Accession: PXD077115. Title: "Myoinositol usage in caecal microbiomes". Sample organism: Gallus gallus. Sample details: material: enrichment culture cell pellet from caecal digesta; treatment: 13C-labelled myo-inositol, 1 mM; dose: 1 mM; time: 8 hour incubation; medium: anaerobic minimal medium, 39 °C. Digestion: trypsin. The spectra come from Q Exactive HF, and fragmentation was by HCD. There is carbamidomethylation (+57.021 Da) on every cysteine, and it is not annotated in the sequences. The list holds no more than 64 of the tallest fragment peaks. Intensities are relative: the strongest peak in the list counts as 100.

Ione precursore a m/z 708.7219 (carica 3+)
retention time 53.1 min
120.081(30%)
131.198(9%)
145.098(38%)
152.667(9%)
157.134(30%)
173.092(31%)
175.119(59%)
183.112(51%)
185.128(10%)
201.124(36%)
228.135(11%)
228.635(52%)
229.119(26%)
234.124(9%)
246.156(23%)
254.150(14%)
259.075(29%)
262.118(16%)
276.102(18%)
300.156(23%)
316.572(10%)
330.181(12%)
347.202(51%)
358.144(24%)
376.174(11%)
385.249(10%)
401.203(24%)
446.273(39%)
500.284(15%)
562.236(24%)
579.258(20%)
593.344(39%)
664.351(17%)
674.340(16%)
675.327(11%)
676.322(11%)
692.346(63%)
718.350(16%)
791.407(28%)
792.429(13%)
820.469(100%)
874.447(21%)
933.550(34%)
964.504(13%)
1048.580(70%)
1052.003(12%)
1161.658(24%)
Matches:
1. QM[Oxidation]VFGIVTAIDLLNFVTAR (prob. 0.99)
Calculated monoisotopic mass: 2123.1449 Da | Matched intensity: 84% | Backbone bonds with an ion: 13 of 18 | From protein: Cystathionine beta-synthase (CBS, A0A8V0Y6C9) | Position in protein: 555-573 | Observed mass: 2123.144 Da | Order not fixed by the main ion series: Q1-M2, V3-G5, T8-A9, L13-N14
Marked peaks: 120.081 imm. F, 145.098 internal-TA-CO, 157.134 internal-AI-CO, 173.092 internal-TA, 175.119 y1, 183.112 internal-VT-H2O, 185.128 internal-AI, 201.124 internal-VT, 228.135 internal-LN, 229.119 internal-ID, 234.124 internal-NF-CO, 246.156 y2, 259.075 b2-NH3, 262.118 internal-NF, 276.102 b2, 300.156 internal-AID, 330.181 y3-NH3, 347.202 y3, 358.144 b3-NH3, 401.203 internal-TAID, 446.273 y4, 562.236 b5-NH3, 579.258 b5, 593.344 y5, 664.351 a6, 674.340 b6-H2O, 675.327 b6-NH3, 692.346 b6, 791.407 b7, 820.469 y7, 874.447 b8-H2O, 933.550 y8, 1048.580 y9, 1161.658 y10